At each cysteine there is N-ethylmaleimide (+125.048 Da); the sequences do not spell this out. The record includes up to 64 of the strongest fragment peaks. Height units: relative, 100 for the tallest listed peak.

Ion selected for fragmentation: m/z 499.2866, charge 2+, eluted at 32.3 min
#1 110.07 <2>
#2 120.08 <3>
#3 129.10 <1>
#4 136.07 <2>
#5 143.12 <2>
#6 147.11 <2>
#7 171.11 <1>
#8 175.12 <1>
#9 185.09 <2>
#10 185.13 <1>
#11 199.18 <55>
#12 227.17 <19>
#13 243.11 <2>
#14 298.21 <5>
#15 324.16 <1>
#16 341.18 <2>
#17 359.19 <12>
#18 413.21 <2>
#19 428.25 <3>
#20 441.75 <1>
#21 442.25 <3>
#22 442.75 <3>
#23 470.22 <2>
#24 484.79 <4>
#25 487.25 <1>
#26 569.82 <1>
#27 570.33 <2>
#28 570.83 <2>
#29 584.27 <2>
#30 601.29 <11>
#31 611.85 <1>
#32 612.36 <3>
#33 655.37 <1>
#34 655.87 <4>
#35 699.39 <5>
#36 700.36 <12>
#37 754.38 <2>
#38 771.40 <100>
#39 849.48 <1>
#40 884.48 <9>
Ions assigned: [(129.10, "y1-H2O"), (143.12, "internal AV-CO"), (147.11, "y1"), (171.11, "internal AV"), (185.13, "internal IA"), (199.18, "a2"), (227.17, "b2"), (243.11, "internal NQ"), (298.21, "b3"), (341.18, "y3-H2O"), (359.19, "y3"), (413.21, "internal AVNQ"), (442.75, "y8++"), (470.22, "y4-NH3"), (487.25, "y4"), (584.27, "y5-NH3"), (601.29, "y5"), (700.36, "y6"), (754.38, "y7-NH3"), (771.40, "y7"), (884.48, "y8")]
Match: LIAVNQPDK (99%)
Modifications: none | Formula: C44H76N12O14 | Order not fixed by the main ion series: P7-D8

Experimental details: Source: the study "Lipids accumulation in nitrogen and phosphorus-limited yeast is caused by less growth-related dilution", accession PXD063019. Organisms in this study: Yarrowia lipolytica and Rhodotorula toruloides. Experimental condition: strain: IFO0880; material: cells; method: label-free data-dependent acquisition, Orbitrap Fusion Lumos. The digestion used trypsin. Fragmentation by HCD.